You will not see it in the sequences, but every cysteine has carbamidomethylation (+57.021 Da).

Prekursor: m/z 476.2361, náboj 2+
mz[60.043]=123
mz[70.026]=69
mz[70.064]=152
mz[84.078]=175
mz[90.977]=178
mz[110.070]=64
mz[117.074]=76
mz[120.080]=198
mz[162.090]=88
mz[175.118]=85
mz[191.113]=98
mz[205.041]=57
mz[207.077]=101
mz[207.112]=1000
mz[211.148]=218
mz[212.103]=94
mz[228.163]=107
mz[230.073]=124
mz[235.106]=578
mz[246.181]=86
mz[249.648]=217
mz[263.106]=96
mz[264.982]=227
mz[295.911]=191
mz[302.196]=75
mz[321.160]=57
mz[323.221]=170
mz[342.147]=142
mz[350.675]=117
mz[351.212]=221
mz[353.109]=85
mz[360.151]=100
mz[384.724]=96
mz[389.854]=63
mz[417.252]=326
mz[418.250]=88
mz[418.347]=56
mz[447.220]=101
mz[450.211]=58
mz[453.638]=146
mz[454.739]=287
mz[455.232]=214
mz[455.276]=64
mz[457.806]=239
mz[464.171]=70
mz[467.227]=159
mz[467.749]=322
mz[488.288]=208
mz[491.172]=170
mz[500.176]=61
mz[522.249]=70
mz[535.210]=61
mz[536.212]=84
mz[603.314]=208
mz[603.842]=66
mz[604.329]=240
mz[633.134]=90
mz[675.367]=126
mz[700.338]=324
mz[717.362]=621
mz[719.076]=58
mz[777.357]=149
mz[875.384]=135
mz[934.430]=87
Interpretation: SFNDAAK[Carbamyl]R - 90%
Formula: C39H62N14O14 | Error: +0.7 ppm | Protein match: ABC transporter (HFX_1477, I3R4M5) | Residues: 71-78 | Taxon: Haloferax mediterranei | Residues whose order the peaks leave open: S1-F2, A6-K7
Assignments: 175.118 (y1), 417.252 (y3), 488.288 (y4), 603.314 (y5), 717.362 (y6), 235.106 (b2), 464.171 (b4), 535.210 (b5), 777.357 (b7), 700.338 (y6-17), 350.675 (y6-17^2), 60.043 (a1), 207.112 (a2), 467.227 (precursor-18^2), 120.080 (Imm-F)

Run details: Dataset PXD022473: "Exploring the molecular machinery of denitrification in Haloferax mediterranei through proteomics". This sample is of Haloferax mediterranei ATCC 33500 origin. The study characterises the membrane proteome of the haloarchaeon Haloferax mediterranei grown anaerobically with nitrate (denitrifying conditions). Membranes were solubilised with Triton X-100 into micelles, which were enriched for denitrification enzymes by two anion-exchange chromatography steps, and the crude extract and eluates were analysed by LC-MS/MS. Sample details: strain: R-4 (ATCC 33500); material: membrane fraction (detergent micelles); genotype: wild type; treatment: anaerobic with 50 mM nitrate (denitrifying); time: 6 days anaerobic incubation; medium: 20% salt water with 0.5% yeast extract; extract: Triton X-100 solubilised membrane proteins; method: reversed-phase peptide LC, positive ESI QTOF, Auto MS/MS. Digest: trypsin. Peptide fragmentation: CID.